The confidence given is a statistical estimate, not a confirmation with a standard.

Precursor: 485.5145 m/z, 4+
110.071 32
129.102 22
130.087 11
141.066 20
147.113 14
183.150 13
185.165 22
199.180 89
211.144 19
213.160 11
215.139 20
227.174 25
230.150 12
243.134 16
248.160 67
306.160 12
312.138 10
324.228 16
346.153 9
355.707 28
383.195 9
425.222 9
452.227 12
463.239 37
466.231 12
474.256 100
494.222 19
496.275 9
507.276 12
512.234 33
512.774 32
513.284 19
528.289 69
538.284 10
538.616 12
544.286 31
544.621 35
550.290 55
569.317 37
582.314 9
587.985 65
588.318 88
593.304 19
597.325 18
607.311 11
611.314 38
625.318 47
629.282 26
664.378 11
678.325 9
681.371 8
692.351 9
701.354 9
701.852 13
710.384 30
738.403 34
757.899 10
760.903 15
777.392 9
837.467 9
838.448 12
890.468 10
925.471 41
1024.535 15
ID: LLEGM[+15.9949]ELIVSQVHPETK, fairly confident
Mods: oxidation on M5 | Molecular formula: C85H143N21O28S | Precursor mass error: +8.1 ppm | Share of listed intensity explained: 48% | Bonds covered: 10 of 16 | Species: Homo sapiens | Observed mass: 1938.029 Da
Annotation:
- Imm-H, 110.07
- y1-18, 129.10
- y1-17, 130.09
- y1, 147.11
- a2, 199.18
- b2, 227.17
- y2-18, 230.15
- y2, 248.16
- y5(2+), 306.16
- internal-SQVH, 452.23
- y8(2+), 463.24
- y4, 474.26
- b5-64, 496.28
- y9(2+), 512.77
- y10(2+), 569.32
- y5-18, 593.30
- y5, 611.31
- b6-64, 625.32
- y12-18(2+), 681.37
- y6, 710.38
- b7-64, 738.40
- y7, 838.45
- y8, 925.47
- y9, 1024.54

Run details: Sample from Homo sapiens. Cleavage enzyme: trypsin. Fragmentation was carried out by HCD.